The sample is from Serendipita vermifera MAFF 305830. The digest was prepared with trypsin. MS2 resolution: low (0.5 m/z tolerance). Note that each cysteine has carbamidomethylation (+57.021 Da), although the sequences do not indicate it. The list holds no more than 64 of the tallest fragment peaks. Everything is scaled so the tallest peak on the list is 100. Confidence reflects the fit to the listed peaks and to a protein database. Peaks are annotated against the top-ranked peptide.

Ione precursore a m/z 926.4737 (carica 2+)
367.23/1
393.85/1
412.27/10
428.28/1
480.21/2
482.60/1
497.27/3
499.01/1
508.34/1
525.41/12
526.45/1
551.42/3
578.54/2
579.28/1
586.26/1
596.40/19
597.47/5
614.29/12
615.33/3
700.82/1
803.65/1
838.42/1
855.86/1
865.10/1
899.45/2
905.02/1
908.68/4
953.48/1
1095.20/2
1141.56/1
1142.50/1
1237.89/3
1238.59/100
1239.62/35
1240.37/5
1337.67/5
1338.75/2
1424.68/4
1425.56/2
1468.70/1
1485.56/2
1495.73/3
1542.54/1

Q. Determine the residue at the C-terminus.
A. K, lysine.

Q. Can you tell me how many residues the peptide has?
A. Residues: 19.

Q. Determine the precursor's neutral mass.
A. First m/z − 1.00728, then × 2: 1850.933 Da.

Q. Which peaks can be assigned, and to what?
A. y5 551.42, y8 838.42, y12 1238.59, y13 1337.67, y14 1424.68, y15 1495.73, b7 614.29, b10 899.45, b6-H2O 497.27, b7-H2O 596.40, b7-H2O isotope 597.47, b7 isotope 615.33, y12 isotope 1239.62, y13 isotope 1338.75, y14 isotope 1425.56

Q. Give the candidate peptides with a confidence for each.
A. DAGLASVPSTDSTVLAGYK
ID confidence: 99%

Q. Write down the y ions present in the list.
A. y5, y8, y12, y13, y14 and y15.

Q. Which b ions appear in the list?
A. b7 and b10.

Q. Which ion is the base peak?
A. That's y12 at m/z 1238.59, in other words the last 12 residues (PSTDSTVLAGYK), charge 1+.